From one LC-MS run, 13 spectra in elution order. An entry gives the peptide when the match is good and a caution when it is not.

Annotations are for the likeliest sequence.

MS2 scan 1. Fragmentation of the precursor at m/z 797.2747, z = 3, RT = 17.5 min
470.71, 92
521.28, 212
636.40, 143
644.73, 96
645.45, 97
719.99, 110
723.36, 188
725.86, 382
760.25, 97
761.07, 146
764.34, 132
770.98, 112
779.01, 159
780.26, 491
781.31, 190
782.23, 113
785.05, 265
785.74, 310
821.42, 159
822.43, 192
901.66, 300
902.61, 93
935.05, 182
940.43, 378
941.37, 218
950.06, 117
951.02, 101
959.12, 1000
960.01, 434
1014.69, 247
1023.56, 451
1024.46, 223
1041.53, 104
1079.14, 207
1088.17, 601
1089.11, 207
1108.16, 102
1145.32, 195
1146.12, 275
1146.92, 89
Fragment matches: 521.28 -> y4, 636.40 -> y5 +D, 723.36 -> y6 +S, 780.26 -> y7 +G, 940.43 -> y8 +C[+57.0215], 470.71 -> y8++, 1041.53 -> y9 +T, 644.73 -> y11++ +C[+57.0215]S, 770.98 -> y13++ +HD, 901.66 -> y15++ +C[+57.0215]T, 959.12 -> y16++ +N[+0.9840], 1023.56 -> y17++ +E, 1088.17 -> y18++ +E, 1145.32 -> y19++ +D, 935.05 -> b16++, 1108.16 -> b19++ +C[+57.0215]AD, 821.42 -> y14++ or a7, 781.31 -> y7 isotope, 941.37 -> y8 isotope
Rank 1: VDEEN[+0.9840]C[+57.0215]THDC[+57.0215]STC[+57.0215]GSDC[+57.0215]ADR with an M+1 precursor (90%)
Mods: deamidation on N5, carbamidomethylation on C6, carbamidomethylation on C10, carbamidomethylation on C13 and carbamidomethylation on C17; Monoisotopic mass: 2387.7995 Da; Share of listed intensity explained: 57%; Backbone bonds with an ion: 14 of 19

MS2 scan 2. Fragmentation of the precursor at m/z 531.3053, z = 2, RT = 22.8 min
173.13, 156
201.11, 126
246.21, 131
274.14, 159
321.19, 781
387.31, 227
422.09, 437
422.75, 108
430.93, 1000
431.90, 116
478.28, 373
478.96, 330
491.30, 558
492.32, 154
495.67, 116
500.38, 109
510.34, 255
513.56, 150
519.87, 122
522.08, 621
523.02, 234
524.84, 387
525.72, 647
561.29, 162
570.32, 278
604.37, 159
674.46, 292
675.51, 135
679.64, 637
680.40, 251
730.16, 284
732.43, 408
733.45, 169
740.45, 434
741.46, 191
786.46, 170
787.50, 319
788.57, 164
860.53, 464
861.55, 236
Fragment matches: 321.19 -> y3 +SSK, 491.30 -> y5 +GI, 246.21 -> y5++, 604.37 -> y6 +L, 732.43 -> y7 +Q, 860.53 -> y8 +Q, 430.93 -> y8++, 201.11 -> b2 +SL, 570.32 -> b5 +QQL, 740.45 -> b7 +GI, 173.13 -> a2, 522.08 -> p-H2O++, 492.32 -> y5 isotope, 733.45 -> y7 isotope, 741.46 -> b7 isotope, 861.55 -> y8 isotope
Rank 1: SLQQLGISSK with an M+1 precursor (99%)
Mods: none; Monoisotopic mass: 1059.5924 Da; Share of listed intensity explained: 49%; Backbone bonds with an ion: 5 of 9; Taxon: Eubacterium limosum

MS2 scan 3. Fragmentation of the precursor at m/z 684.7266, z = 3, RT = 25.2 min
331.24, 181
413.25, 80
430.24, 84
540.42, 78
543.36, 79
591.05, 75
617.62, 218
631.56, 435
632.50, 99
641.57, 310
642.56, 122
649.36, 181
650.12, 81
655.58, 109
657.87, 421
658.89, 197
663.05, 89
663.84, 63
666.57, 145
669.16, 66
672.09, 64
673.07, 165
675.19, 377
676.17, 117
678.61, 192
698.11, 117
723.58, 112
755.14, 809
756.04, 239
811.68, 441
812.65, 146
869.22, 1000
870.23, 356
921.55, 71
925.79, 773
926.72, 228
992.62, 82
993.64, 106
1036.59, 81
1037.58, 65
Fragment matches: 723.58 -> y6, 540.42 -> y10++, 591.05 -> y11++ +T, 641.57 -> y12++ +T, 698.11 -> y13++ +L, 755.14 -> y14++ +N, 811.68 -> y15++ +I, 869.22 -> y16++ +D, 925.79 -> y17++ +L, 617.62 -> y17+++, 655.58 -> y18+++ +N, 430.24 -> b4, 543.36 -> b5 +I, 413.25 -> b4-NH3, 678.61 -> p-H2O+++
Rank 1: SNLDINLTTGGNKPILKPR with an M+1 precursor (99%)
Mods: none; Monoisotopic mass: 2050.1535 Da; Share of listed intensity explained: 52%; Backbone bonds with an ion: 10 of 18

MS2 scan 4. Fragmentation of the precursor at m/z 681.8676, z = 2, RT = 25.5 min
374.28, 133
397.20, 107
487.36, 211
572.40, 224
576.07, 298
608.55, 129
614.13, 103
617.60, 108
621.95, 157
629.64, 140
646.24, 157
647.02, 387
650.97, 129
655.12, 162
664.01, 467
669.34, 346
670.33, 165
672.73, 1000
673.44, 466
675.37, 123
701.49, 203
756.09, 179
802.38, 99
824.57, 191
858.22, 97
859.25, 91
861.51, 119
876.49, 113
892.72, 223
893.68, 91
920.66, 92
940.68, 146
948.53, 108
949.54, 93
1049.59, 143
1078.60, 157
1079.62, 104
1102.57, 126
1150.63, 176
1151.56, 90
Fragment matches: 374.28 -> y3 +LNK, 487.36 -> y4 +L, 701.49 -> y6 +N[+0.9840]V, 861.51 -> y7 +C[+57.0215], 948.53 -> y8 +S, 1049.59 -> y9 +T, 1150.63 -> y10 +T, 576.07 -> y10++, 876.49 -> b8, 1102.57 -> b10 +LL, 397.20 -> b4-H2O, 672.73 -> p-H2O++, 1151.56 -> y10 isotope
Rank 1: VLTTSC[+57.0215]N[+0.9840]VLLNK (95%)
Mods: carbamidomethylation on C6 and deamidation on N7; Monoisotopic mass: 1361.7225 Da; Share of listed intensity explained: 37%; Backbone bonds with an ion: 8 of 11

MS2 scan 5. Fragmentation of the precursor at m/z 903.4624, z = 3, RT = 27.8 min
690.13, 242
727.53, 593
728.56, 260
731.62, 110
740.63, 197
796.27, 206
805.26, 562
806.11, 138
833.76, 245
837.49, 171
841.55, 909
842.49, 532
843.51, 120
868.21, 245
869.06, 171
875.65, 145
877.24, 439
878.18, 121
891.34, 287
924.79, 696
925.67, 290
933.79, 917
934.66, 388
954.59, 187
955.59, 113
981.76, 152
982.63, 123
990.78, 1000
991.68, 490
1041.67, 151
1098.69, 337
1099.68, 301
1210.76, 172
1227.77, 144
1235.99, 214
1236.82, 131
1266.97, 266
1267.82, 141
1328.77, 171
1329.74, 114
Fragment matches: 727.53 -> y6, 841.55 -> y7 +N, 954.59 -> y8 +I, 1041.67 -> y9 +S, 1098.69 -> y10 +G, 1227.77 -> y11 +E, 1328.77 -> y12 +T, 1235.99 -> y23++, 690.13 -> b13++, 740.63 -> b14++ +T, 805.26 -> b15++ +E, 833.76 -> b16++ +G, 877.24 -> b17++ +S, 933.79 -> b18++ +I, 990.78 -> b19++ +N, 1266.97 -> b24++, 731.62 -> b14-H2O++, 868.21 -> b17-H2O++, 924.79 -> b18-H2O++, 981.76 -> b19-H2O++, 728.56 -> y6 isotope, 842.49 -> y7 isotope, 955.59 -> y8 isotope, 1329.74 -> y12 isotope
Rank 1: VHTGDKIEAGQEITEGSINPNDILR with an M+2 precursor (85%)
Mods: none; Monoisotopic mass: 2705.3620 Da; Share of listed intensity explained: 72%; Backbone bonds with an ion: 9 of 24; Taxon: Eubacterium limosum

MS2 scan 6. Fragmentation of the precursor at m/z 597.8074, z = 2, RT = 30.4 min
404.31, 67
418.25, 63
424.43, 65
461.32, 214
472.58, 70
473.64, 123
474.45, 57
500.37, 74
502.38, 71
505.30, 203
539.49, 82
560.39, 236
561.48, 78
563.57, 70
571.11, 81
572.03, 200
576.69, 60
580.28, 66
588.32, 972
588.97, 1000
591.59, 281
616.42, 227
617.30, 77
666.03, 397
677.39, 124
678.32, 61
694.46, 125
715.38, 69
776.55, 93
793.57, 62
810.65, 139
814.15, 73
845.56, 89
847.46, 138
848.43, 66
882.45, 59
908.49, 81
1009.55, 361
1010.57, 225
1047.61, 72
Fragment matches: 418.25 -> y4, 793.57 -> y7 +DLF, 908.49 -> y8 +D, 1009.55 -> y9 +T, 505.30 -> y9++, 776.55 -> b7, 1047.61 -> b10 +EAA, 588.32 -> p-H2O++, 1010.57 -> y9 isotope
Rank 1: ALTDDLFEAAK with an M+1 precursor (99%)
Mods: none; Monoisotopic mass: 1192.5976 Da; Share of listed intensity explained: 32%; Backbone bonds with an ion: 5 of 10

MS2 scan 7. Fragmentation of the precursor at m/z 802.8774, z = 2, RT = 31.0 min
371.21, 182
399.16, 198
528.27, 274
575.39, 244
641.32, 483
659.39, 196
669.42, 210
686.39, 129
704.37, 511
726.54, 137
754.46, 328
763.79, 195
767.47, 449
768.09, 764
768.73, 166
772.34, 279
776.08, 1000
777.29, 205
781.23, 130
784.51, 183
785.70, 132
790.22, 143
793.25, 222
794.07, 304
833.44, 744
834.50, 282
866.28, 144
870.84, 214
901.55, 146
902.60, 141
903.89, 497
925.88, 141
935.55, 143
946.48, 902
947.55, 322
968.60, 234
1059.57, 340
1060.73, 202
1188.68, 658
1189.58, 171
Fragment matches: 575.39 -> y5, 704.37 -> y6 +E, 833.44 -> y7 +E, 946.48 -> y8 +I, 1059.57 -> y9 +I, 1188.68 -> y10 +E, 659.39 -> b6, 772.34 -> b7 +I, 901.55 -> b8 +E, 686.39 -> y6-H2O, 399.16 -> b4-H2O, 528.27 -> b5-H2O, 641.32 -> b6-H2O, 754.46 -> b7-H2O, 794.07 -> p-H2O++, 834.50 -> y7 isotope, 947.55 -> y8 isotope, 1060.73 -> y9 isotope, 1189.58 -> y10 isotope
Rank 1: EMGVEIIEEDN[+0.9840]GIR (85%)
Mods: deamidation on N11; Monoisotopic mass: 1603.7400 Da; Share of listed intensity explained: 54%; Backbone bonds with an ion: 6 of 13; Taxon: Eubacterium limosum

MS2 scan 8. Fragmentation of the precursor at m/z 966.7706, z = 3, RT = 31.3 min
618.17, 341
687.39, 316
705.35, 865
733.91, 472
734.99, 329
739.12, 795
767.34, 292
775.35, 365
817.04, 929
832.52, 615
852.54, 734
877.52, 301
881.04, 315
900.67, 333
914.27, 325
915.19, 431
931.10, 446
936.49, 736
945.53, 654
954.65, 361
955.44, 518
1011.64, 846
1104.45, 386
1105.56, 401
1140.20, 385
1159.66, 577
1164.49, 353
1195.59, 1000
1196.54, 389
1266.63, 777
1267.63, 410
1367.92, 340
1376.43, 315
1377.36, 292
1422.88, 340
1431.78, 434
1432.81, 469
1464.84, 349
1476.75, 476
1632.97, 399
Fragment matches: 877.52 -> y8, 1195.59 -> y11 +GNF, 1266.63 -> y12 +A, 1104.45 -> b10, 1476.75 -> b13 +C[+57.0215]VI, 739.12 -> b13++, 767.34 -> b14++ +G, 817.04 -> b15++ +V, 852.54 -> b16++ +A, 881.04 -> b17++ +G, 1011.64 -> b19++ +NF, 1196.54 -> y11 isotope, 1267.63 -> y12 isotope
Rank 1: QMLTQDGDNTC[+57.0215]VIGVAGNFDDTQN[+0.9840]GVK (50%)

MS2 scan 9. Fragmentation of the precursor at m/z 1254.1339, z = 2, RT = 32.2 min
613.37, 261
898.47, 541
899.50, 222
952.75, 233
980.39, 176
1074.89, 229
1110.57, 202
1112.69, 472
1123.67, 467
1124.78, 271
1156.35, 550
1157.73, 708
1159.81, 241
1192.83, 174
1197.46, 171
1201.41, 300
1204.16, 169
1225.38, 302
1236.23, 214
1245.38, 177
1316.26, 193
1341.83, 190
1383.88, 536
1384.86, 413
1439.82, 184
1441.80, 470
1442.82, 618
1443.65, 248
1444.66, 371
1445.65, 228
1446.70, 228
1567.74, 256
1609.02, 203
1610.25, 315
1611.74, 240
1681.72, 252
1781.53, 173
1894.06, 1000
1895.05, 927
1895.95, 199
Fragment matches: 898.47 -> y8, 1112.69 -> y10 +TI, 1225.38 -> y11 +L, 1383.88 -> y13 +GT, 1681.72 -> y16 +AQV, 1894.06 -> y18 +PD, 1204.16 -> y23++, 613.37 -> b6, 1123.67 -> b11, 1609.02 -> b16, 899.50 -> y8 isotope, 1124.78 -> b11 isotope, 1384.86 -> y13 isotope, 1895.05 -> y18 isotope
Rank 1: VVGDIEPDAQVGTLTIYEGTDSVK with an M+1 precursor (90%)
Mods: none; Monoisotopic mass: 2505.2486 Da; Share of listed intensity explained: 45%; Backbone bonds with an ion: 7 of 23

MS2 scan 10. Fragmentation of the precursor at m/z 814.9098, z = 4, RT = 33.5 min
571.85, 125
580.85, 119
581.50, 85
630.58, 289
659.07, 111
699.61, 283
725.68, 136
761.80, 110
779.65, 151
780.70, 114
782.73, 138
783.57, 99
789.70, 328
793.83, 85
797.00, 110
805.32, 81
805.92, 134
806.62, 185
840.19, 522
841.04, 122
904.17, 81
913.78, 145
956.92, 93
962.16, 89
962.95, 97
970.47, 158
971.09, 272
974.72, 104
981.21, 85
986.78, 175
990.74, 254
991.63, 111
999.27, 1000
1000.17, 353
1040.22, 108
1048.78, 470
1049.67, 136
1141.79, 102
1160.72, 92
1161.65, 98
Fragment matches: 840.19 -> y14++, 913.78 -> y15++ +F, 970.47 -> y16++ +N, 999.27 -> y17++ +G, 1048.78 -> y18++ +V, 699.61 -> y18+++, 1141.79 -> y20++ +SV, 974.72 -> b9, 580.85 -> b11++ +SV, 630.58 -> b12++ +V, 659.07 -> b13++ +G, 789.70 -> b15++ +NF, 904.17 -> b17++ +ND
Rank 1: LWAPHAQAVSVVGNFNDWNPDAHPMLLQK with an M+1 precursor (90%)
Mods: none; Monoisotopic mass: 3254.6084 Da; Share of listed intensity explained: 51%; Backbone bonds with an ion: 7 of 28

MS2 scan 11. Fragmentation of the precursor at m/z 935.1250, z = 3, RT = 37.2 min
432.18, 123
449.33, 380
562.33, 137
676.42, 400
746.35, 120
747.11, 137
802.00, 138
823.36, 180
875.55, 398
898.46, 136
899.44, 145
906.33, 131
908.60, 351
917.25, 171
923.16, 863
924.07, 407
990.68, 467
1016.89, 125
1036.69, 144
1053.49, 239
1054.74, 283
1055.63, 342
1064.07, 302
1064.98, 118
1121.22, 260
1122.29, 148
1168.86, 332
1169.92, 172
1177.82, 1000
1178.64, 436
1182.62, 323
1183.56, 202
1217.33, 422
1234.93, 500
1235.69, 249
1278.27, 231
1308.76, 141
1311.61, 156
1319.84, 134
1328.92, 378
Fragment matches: 449.33 -> y4, 562.33 -> y5 +I, 676.42 -> y6 +N, 823.36 -> y7 +F, 1053.49 -> y9 +DD, 1182.62 -> y10 +E, 1311.61 -> y11 +E, 746.35 -> b13++, 875.55 -> b15++ +EE, 990.68 -> b17++ +DD, 1064.07 -> b18++ +F, 1121.22 -> b19++ +N, 1177.82 -> b20++ +I, 1234.93 -> b21++ +N, 1278.27 -> b22++ +S, 1328.92 -> b23++ +T, 802.00 -> b14-H2O++, 1319.84 -> b23-H2O++, 1183.56 -> y10 isotope
Rank 1: KIETLTSEIYELAEEDDFNINSTK with an M+1 precursor (90%)
Mods: none; Monoisotopic mass: 2801.3495 Da; Share of listed intensity explained: 53%; Backbone bonds with an ion: 10 of 23; Taxon: Eubacterium limosum

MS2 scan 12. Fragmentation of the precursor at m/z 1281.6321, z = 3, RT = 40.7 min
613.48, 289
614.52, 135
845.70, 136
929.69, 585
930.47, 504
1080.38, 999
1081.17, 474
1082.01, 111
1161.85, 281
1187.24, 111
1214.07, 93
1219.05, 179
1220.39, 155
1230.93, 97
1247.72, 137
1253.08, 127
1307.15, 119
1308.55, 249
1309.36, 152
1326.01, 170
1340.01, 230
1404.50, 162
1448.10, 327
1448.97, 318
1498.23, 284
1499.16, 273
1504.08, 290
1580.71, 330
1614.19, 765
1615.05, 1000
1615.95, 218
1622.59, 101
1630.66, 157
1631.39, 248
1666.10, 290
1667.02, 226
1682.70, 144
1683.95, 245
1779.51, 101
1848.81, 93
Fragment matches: 845.70 -> y16++, 929.69 -> y18++ +PA, 1080.38 -> y21++ +PGF, 1161.85 -> y22++ +Y, 1219.05 -> y23++ +N[+0.9840], 1340.01 -> y25++ +IE, 1404.50 -> y26++ +E, 1448.10 -> y27++ +S, 1580.71 -> y29++ +YT, 1630.66 -> y30++ +T, 1666.10 -> y31++ +A, 1187.24 -> y34+++ +GGL, 1683.95 -> b16, 1848.81 -> b36++
Rank 1: ALVGGLATYTSEIEN[+0.9840]YPGFPAGSSGLGLMDLFHEQAK with an M+1 precursor (45%); alternatively ALVGGLATYTSEIENYPGFPAGSSGLGLMDLFHEQAK with an M+2 precursor (30%); alternatively ALVGGLATYTSEIENYPGFPAGSSGLGLMDLFHEQ[+0.9840]AK with an M+1 precursor (15%)
The extra dalton could be deamidation or an isotope peak.
Taxon: Eubacterium limosum

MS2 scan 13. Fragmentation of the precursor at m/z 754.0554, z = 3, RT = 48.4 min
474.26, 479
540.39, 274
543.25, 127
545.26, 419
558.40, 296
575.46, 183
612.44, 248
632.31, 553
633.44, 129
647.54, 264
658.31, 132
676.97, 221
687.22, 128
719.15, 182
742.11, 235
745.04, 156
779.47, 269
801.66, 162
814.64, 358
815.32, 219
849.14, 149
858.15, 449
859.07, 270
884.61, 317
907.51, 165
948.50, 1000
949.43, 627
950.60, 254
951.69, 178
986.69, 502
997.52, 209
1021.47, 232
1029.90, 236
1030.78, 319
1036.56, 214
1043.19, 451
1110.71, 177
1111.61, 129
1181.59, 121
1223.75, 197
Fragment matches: 474.26 -> y4, 545.26 -> y5 +A, 632.31 -> y6 +S, 779.47 -> y7 +F, 907.51 -> y8 +Q, 1036.56 -> y9 +E, 575.46 -> y10++ +I, 801.66 -> y14++, 1029.90 -> y19++, 543.25 -> b6, 658.31 -> b7 +D, 997.52 -> b10 +PLE, 1110.71 -> b11 +I, 1223.75 -> b12 +I, 612.44 -> b12++, 676.97 -> b13++ +E, 814.64 -> b15++ +QF, 858.15 -> b16++ +S, 986.69 -> b19++ +ADA, 1043.19 -> b20++ +L, 849.14 -> b16-H2O++, 884.61 -> b17-H2O++, 633.44 -> y6 isotope, 1111.61 -> b11 isotope
Rank 1: SLGN[+0.9840]GIDPLEIIEQFSADALR with an M+1 precursor (90%)
Mods: deamidation on N4; Monoisotopic mass: 2258.1430 Da; Share of listed intensity explained: 58%; Backbone bonds with an ion: 13 of 20; Taxon: Eubacterium limosum

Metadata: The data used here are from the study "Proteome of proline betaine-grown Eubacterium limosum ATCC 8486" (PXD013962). Taxonomy: Eubacterium limosum. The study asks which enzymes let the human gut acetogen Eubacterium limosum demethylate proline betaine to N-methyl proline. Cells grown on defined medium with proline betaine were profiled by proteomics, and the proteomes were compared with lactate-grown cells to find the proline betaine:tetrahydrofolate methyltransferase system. Conditions of this sample: strain: ATCC 8486; material: cells; medium: defined medium with 50 mM proline betaine; treatment: growth substrate proline betaine. Digestion of the proteins employed trypsin. Spectra were acquired on Orbitrap Fusion. Fragment m/z values are accurate only to about 0.5.